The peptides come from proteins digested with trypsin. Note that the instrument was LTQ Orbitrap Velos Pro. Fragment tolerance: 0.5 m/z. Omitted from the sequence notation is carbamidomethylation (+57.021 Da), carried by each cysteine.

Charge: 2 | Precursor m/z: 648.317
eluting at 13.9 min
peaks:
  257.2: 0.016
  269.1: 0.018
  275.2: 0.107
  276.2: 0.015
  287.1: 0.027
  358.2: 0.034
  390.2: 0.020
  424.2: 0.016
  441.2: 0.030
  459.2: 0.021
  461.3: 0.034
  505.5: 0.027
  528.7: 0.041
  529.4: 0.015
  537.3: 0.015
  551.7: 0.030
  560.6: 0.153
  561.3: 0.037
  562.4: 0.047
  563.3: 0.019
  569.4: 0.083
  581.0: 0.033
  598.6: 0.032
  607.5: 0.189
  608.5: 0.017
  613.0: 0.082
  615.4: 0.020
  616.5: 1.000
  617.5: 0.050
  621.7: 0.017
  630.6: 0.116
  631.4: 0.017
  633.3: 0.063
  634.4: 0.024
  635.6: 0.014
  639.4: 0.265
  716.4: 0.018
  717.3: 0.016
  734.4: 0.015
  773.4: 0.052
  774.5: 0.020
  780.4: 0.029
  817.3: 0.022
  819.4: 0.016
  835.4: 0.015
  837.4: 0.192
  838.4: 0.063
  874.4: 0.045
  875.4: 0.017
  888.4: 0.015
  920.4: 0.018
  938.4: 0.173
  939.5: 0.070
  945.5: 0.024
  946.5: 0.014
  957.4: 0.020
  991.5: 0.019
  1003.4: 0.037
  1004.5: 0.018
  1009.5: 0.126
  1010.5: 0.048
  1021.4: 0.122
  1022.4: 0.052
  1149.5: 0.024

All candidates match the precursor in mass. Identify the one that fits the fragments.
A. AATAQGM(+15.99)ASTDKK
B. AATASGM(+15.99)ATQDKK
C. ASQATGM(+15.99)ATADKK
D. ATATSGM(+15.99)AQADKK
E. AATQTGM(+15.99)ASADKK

Answer: C (ASQATGM(+15.99)ATADKK). Matched b and y fragment ions: 5 for A, 7 for B, 19 for C, 8 for D and 7 for E.

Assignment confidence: 99%
Peak assignments: 639.4 [p-H2O++], 837.4 [y8], 938.4 [y9], 1009.5 [y10], 1021.4 [b11], 275.2 [y2], 569.4 [y11++], 613.0 [y12++], 939.5 [y9 13C], 633.3 [y6], 838.4 [y8 13C], 1022.4 [b11 13C], 1010.5 [y10 13C], 562.4 [y5], 1003.4 [b11-H2O], 461.3 [y4], 358.2 [b4], 441.2 [b5-H2O], 780.4 [y7], 287.1 [b3], 505.5 [y10++], 1149.5 [b12], 634.4 [y6 13C], 817.3 [b9-H2O], 459.2 [b5], 615.4 [y6-H2O], 390.2 [y3], 563.3 [y5 13C], 835.4 [b9]